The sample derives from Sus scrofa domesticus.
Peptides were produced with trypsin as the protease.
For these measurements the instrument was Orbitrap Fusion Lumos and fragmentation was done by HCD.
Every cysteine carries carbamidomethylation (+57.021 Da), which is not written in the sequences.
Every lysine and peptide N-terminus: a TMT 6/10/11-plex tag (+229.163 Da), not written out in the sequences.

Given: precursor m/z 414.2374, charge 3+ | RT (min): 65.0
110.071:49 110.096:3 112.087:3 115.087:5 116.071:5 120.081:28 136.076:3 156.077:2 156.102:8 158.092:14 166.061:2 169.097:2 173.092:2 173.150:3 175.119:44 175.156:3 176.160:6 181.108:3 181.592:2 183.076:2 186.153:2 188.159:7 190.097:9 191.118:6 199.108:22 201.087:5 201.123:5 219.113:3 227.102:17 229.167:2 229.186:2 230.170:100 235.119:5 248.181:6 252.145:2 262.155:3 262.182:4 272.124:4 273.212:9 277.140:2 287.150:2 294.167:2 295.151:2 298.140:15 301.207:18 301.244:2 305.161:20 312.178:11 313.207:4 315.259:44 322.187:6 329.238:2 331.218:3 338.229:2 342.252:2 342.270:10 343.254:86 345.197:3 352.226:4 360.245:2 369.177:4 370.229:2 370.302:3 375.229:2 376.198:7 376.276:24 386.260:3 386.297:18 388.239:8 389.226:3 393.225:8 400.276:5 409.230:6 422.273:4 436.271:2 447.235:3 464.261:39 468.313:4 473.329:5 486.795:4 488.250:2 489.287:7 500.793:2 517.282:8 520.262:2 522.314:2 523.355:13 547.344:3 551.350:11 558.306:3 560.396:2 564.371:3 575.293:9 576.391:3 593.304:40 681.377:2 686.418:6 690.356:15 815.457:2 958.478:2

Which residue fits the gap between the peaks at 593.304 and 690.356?
A gap of 97.052 fits proline (P), residue mass 97.053.

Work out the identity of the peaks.
y1 +R 175.12
y2 +F 322.19
y3 +A 393.23
y4 +A 464.26
y5 +E 593.30
y6 +P 690.36
b1 +I 343.25
b3 +AH 551.35
b5++ +PE 389.23
y1-NH3 158.09
y2-NH3 305.16
y3-NH3 376.20
y4-NH3 447.24
y5-H2O 575.29
a1 315.26
a2 386.30
a3 523.36
int(EA-CO) 173.09
int(EA-H2O) 183.08
int(AF-CO) 191.12
int(PE-CO) 199.11
int(EA) 201.09
int(AF) 219.11
int(PE) 227.10
int(HP) 235.12
int(EAA) 272.12
int(PEA) 298.14
int(PEAA) 369.18
imm(H) 110.07
imm(R-NH3) 112.09
imm(F) 120.08
intact tag 230.17

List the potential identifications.
IAHPEAAFR [very strong]

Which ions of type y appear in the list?
y1, y2, y3, y4, y5 and y6.

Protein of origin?
Mitochondrial intermediate peptidase (A0A8D1C7W4), residues 114 to 122 (shared; other genes: 66).

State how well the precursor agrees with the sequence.
Error in ppm: -1.9 (calculated m/z 414.2382).

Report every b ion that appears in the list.
b1, b3 and b5.